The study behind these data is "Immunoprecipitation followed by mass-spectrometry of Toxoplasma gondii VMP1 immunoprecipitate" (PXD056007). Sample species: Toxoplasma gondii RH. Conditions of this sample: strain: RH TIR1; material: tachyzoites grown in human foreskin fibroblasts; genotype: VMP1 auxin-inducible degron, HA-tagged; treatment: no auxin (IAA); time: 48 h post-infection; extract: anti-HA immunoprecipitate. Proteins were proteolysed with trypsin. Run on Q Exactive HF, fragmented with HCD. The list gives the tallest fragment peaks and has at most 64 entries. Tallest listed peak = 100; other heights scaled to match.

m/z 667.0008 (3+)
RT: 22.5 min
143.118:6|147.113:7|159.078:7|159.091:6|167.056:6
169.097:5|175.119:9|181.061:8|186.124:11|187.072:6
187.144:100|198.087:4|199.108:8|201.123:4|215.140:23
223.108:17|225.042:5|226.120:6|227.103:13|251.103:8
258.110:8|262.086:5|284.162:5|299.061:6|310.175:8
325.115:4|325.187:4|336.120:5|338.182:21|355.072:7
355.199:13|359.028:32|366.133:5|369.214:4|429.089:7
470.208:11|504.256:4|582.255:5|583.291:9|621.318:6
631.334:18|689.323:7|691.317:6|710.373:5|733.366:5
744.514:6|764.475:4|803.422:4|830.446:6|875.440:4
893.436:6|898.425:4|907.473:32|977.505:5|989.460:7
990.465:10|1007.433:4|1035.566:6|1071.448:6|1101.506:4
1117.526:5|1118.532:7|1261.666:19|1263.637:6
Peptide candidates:
  TLSYDGTPEKPQVLC(cam)YK (99%)
Calculated monoisotopic mass: 1997.9768 Da
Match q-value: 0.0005
Protein's organism: Toxoplasma gondii
Neutral mass: 1997.981 Da
Order not fixed by the main ion series: T1-L2, S3-D5, G6-T7, P8-E9, P11-V13
Assignments: y1 (147.11), a2 (187.14), b2 (215.14), b3-H2O (284.16), y2 (310.18), internal-PQV (325.19), internal-YDG (336.12), internal-PEK (355.20), internal-SYD (366.13), y3 (470.21), y4 (583.29), y10++ (631.33), y12++ (710.37), y7 (907.47), y8 (1035.57), y10 (1261.67)